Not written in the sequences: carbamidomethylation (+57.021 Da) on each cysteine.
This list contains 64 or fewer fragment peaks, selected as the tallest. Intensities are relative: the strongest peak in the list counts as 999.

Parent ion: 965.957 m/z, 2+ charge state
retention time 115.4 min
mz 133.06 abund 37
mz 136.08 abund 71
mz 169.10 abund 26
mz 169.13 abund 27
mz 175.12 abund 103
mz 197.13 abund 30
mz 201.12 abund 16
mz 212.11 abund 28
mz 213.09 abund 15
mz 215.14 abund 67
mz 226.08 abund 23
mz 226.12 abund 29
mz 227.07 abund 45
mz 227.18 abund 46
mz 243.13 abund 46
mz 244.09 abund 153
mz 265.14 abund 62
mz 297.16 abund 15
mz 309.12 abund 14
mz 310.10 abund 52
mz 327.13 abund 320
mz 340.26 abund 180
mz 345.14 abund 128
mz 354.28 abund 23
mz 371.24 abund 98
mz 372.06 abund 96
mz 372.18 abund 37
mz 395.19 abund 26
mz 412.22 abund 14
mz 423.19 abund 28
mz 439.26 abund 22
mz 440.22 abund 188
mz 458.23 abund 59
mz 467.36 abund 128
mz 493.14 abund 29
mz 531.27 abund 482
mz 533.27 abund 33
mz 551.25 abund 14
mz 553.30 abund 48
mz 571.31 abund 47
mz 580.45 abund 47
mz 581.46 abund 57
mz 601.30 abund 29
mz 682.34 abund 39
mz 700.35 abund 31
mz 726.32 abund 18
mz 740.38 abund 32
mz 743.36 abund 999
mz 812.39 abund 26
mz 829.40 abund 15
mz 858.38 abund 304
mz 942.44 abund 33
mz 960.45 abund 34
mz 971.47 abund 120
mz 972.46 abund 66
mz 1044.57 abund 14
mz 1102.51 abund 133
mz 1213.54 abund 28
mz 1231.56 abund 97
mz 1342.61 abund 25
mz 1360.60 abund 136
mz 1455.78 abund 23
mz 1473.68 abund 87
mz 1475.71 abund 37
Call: DQTLLEEMLDPDCPVR (very high)
PTMs: only the fixed ones
Formula: C80H131N21O30S2
Calculated monoisotopic mass: 1929.8812 Da
Backbone bonds with an ion: 12 of 15
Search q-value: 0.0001
From protein: Senescence marker protein-30, putative (IscW_ISCW022359, B7QF78)
Protein positions: 305-320
Observed mass: 1929.899 Da
Assigned peaks:
mz 133.06 abund 37 ?
mz 136.08 abund 71 ?
mz 169.10 abund 26 ?
mz 169.13 abund 27 PV-CO internal
mz 175.12 abund 103 y1
mz 197.13 abund 30 PV internal
mz 201.12 abund 16 ?
mz 212.11 abund 28 ?
mz 213.09 abund 15 DP internal
mz 215.14 abund 67 TL internal
mz 226.08 abund 23 b2-H2O
mz 226.12 abund 29 ?
mz 227.07 abund 45 b2-NH3
mz 227.18 abund 46 LL internal
mz 243.13 abund 46 LE internal
mz 244.09 abund 153 b2
mz 265.14 abund 62 ?
mz 297.16 abund 15 ?
mz 309.12 abund 14 ?
mz 310.10 abund 52 ?
mz 327.13 abund 320 b3-H2O
mz 340.26 abund 180 ?
mz 345.14 abund 128 b3
mz 354.28 abund 23 ?
mz 371.24 abund 98 y3
mz 372.06 abund 96 ?
mz 372.18 abund 37 LEE internal
mz 395.19 abund 26 ?
mz 412.22 abund 14 ?
mz 423.19 abund 28 ?
mz 439.26 abund 22 ?
mz 440.22 abund 188 b4-H2O
mz 458.23 abund 59 b4
mz 467.36 abund 128 ?
mz 493.14 abund 29 ?
mz 531.27 abund 482 y4
mz 533.27 abund 33 ?
mz 551.25 abund 14 ?
mz 553.30 abund 48 b5-H2O
mz 571.31 abund 47 b5
mz 580.45 abund 47 ?
mz 581.46 abund 57 ?
mz 601.30 abund 29 ?
mz 682.34 abund 39 b6-H2O
mz 700.35 abund 31 b6
mz 726.32 abund 18 y6-NH3
mz 740.38 abund 32 ?
mz 743.36 abund 999 y6
mz 812.39 abund 26 ?
mz 829.40 abund 15 b7
mz 858.38 abund 304 y7
mz 942.44 abund 33 b8-H2O
mz 960.45 abund 34 b8
mz 971.47 abund 120 y8
mz 972.46 abund 66 ?
mz 1044.57 abund 14 ?
mz 1102.51 abund 133 y9
mz 1213.54 abund 28 y10-H2O
mz 1231.56 abund 97 y10
mz 1342.61 abund 25 ?
mz 1360.60 abund 136 y11
mz 1455.78 abund 23 ?
mz 1473.68 abund 87 y12
mz 1475.71 abund 37 ?

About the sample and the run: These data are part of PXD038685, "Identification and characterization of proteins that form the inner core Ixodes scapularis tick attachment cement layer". Organisms in this study: Ixodes scapularis and Oryctolagus cuniculus. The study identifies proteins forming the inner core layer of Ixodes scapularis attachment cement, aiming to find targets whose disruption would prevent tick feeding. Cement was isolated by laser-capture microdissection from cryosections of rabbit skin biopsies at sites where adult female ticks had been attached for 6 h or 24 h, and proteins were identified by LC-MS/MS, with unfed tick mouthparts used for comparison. Experimental condition: extract: urea protein extract, trypsin digest. Protease used: trypsin. Instrument of acquisition: Q Exactive HF.